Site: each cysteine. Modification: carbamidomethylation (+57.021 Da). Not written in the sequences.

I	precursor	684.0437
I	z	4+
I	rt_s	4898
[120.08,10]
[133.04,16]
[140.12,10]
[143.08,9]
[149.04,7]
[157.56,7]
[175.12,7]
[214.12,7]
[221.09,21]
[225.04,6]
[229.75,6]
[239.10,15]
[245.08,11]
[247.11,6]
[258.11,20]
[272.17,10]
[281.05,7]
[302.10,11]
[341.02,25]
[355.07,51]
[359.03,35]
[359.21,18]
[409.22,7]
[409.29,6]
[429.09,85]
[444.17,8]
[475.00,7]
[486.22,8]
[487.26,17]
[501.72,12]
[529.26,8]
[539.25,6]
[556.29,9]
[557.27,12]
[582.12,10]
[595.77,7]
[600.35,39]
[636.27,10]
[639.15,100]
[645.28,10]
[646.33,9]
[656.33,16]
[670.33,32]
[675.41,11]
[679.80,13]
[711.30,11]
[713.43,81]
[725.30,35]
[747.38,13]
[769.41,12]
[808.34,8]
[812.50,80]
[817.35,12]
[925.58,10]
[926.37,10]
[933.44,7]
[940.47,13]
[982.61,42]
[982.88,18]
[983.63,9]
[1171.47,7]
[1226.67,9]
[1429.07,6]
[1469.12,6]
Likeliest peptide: TDGGRREDDWTCPSCGNVNFSFR
Conf.: 90%
Elemental formula: C112H165N37O40S2
Precursor mass error: +0.0 ppm
Explained intensity: 19%
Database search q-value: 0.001
Observed mass: 2732.146 Da
Order not shown by the fragments: T1-D9, W10-T11, P13-S14, G16-N17, S21-F22
Peak assignments: F immonium (120.08); C(cam) immonium (133.04); y1 (175.12); y3 (409.22); b9 2+ (501.72); y4 (556.29); b11-H2O 2+ (636.27); b11 2+ (645.28); y5 (670.33); b12 2+ (725.30); y6 (769.41); b14-H2O 2+ (808.34); b14 2+ (817.35); y8 (940.47); b17 2+ (982.88); b10-NH3 (1171.47)

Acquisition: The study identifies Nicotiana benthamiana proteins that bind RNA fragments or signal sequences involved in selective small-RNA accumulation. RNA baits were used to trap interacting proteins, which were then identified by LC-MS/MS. Sample conditions: organism: Nicotiana benthamiana. Enzymatic digestion was performed using trypsin. Which instrument and fragmentation? Orbitrap Exploris 480 and HCD.